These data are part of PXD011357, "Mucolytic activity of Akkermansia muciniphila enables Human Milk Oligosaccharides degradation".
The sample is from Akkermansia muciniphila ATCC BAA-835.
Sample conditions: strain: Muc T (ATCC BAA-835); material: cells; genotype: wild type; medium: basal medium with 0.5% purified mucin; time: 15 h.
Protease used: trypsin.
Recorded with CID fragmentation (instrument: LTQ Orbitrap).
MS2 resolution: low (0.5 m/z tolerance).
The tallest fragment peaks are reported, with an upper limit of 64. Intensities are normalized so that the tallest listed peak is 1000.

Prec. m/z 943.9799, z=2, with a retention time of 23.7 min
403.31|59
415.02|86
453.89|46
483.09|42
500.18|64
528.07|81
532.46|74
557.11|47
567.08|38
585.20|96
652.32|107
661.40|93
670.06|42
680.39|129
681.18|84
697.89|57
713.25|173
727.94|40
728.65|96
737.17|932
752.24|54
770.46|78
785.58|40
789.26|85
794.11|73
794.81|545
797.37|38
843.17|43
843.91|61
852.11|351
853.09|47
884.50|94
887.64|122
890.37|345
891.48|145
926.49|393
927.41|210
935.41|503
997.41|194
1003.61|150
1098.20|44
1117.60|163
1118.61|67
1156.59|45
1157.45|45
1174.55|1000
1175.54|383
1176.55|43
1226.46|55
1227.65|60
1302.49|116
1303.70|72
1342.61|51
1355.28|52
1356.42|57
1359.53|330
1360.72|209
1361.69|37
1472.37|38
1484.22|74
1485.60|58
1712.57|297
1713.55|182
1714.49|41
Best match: IADDLGKGNITQEELDR, 0.99
Precursor error: +3.8 ppm
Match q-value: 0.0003
Protein's organism: Akkermansia muciniphila
Order not fixed by the main ion series: L15-D16
Annotated peaks: y3 (403.31), y5 (661.40), y6 (789.26), y7 (890.37), y8 (1003.61), y9 (1117.60), y10 (1174.55), y11 (1302.49), y11++ (652.32), y12 (1359.53), y12++ (680.39), y13++ (737.17), y14++ (794.81), y15++ (852.11), y16++ (887.64), b4 (415.02), b5 (528.07), b6 (585.20), b7 (713.25), b8 (770.46), b9 (884.50), b10 (997.41), b12 (1226.46), b16 (1712.57), y10-H2O (1156.59), y10-NH3 (1157.45), y12-NH3 (1342.61), b6-H2O (567.08), b8-H2O (752.24), a5 (500.18), a6 (557.11), y7 iso1 (891.48), y9 iso1 (1118.61), y10 iso1 (1175.54), y12 iso1 (1360.72), b16 iso1 (1713.55)